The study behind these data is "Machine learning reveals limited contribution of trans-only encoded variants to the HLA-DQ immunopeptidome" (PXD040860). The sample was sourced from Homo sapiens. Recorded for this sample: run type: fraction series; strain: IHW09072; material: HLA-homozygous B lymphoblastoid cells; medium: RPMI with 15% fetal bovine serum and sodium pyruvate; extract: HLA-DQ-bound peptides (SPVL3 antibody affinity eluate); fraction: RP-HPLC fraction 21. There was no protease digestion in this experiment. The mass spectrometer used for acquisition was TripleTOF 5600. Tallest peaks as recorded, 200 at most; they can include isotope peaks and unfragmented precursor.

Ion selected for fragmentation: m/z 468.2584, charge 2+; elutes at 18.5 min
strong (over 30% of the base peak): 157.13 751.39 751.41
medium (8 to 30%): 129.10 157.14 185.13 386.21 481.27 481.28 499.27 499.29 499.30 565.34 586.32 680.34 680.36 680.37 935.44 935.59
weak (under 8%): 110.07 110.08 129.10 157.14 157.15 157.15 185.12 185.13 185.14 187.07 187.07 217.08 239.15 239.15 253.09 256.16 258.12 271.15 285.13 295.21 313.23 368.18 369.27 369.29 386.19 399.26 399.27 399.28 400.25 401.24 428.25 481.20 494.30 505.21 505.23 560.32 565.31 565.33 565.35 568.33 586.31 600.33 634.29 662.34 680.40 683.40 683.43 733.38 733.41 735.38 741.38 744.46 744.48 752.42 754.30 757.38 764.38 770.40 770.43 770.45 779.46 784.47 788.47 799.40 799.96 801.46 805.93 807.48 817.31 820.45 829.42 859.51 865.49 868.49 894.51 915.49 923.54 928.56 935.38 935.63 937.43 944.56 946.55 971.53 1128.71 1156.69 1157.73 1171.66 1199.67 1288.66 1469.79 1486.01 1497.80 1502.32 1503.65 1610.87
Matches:
1. AIADAKLSF (confidence 99%)
Modifications: none | Matched intensity: 30% | Source protein: 1-phosphatidylinositol 4,5-bisphosphate phosphodiesterase gamma-2 (PLCG2, P16885) | Position in protein: 497-505 | Neutral mass: 934.502 Da | Residues whose order the peaks leave open: A1-I2, K6-L7
Interpreted peaks: y4 (494.30), y5 (565.33), y6 (680.36), y7 (751.41), b2 (185.13), b3 (256.16), b7 (683.40), b8 (770.43), y6-H2O (662.34), y7-H2O (733.38), b8-H2O (752.42), a2 (157.13), internal-AKLS (400.25), internal-DAKL (428.25)